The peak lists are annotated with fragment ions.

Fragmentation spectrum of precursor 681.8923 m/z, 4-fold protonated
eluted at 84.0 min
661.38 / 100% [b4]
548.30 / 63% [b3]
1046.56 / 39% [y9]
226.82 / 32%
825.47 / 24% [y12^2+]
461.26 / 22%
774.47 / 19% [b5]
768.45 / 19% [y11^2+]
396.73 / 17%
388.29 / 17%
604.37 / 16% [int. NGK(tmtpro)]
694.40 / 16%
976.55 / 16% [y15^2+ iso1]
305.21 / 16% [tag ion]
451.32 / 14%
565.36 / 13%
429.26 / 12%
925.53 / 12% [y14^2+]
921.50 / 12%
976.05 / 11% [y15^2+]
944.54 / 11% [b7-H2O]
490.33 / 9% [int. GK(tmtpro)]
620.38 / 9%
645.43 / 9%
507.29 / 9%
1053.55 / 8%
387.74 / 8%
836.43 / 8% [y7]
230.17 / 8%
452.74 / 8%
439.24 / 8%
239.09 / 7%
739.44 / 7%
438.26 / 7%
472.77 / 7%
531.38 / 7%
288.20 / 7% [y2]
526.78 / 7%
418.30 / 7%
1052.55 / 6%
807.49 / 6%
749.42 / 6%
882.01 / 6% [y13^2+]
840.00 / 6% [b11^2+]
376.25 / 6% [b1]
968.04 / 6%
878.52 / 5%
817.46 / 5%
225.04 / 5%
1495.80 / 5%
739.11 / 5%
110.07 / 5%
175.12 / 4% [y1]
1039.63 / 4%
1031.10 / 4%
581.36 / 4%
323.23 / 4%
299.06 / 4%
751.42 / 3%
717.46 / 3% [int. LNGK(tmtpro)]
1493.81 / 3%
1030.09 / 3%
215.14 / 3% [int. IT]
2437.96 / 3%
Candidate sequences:
#1 (tmtpro)-AGDIITSLNGK(tmtpro)PLNSFAELR (prob. 0.99)
Calculated monoisotopic mass: 2723.5467 Da | Backbone bonds with an ion: 12 of 19 | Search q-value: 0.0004 | Residues the ladder does not order: G2-D3, G10-K11, P12-L13, N14-E18
Another precursor seems to contribute: (tmtpro)-LLNM(ox)EMLAIENK(tmtpro) (3+), giving y1 451.32 | b2 531.38 | y2 565.36 | b3 645.43 | y3 694.40 | y4 807.49 | y5 878.52 | b5 921.50 | b6 1052.55

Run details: Protease: trypsin. The instrument in this experiment was Orbitrap Fusion Lumos.